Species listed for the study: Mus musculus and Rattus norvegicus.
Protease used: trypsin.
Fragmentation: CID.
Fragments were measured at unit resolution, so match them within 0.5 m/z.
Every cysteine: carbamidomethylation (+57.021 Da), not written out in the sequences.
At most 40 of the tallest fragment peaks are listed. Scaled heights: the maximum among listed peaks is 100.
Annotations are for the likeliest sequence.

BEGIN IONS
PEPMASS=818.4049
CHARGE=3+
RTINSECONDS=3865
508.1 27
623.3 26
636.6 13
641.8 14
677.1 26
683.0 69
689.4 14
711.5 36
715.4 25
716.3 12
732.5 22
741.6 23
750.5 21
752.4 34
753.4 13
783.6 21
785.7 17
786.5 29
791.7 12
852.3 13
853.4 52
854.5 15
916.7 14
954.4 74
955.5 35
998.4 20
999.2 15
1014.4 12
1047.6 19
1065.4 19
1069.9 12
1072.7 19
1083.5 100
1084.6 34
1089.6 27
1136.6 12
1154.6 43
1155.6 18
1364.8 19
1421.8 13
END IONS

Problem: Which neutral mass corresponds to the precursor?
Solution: 2452.193 Da, found by subtracting 1.00728 from the m/z and multiplying the difference by 3.

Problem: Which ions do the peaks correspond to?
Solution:
508.1,y3 +FWR
623.3,y4 +D
752.4,y5 +E
853.4,y6 +T
954.4,y7 +T
1083.5,y8 +E
1154.6,y9 +A
1364.8,y11 +PL
683.0,y11++
1421.8,y12 +G
711.5,y12++
732.5,b6
1089.6,b10
750.5,b14++
1065.4,y8-H2O
1136.6,y9-H2O
715.4,b6-NH3
786.5,b7-NH3
677.1,b13-H2O++
741.6,b14-H2O++
716.3,b6-NH3 13C
753.4,y5 13C
854.5,y6 13C
955.5,y7 13C
1084.6,y8 13C
1155.6,y9 13C

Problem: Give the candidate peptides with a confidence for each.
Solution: QQKAYIATQGPLAETTEDFWR
Match confidence: almost certain, 99%

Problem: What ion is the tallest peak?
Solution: It is y8 at m/z 1083.5: the last 8 residues (ETTEDFWR), charge 1+.

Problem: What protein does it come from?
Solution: Receptor-type tyrosine-protein phosphatase S (Ptprs, B0V2N1, Mus musculus), residues 1705 to 1725 (not unique: other genes encoding it, 6).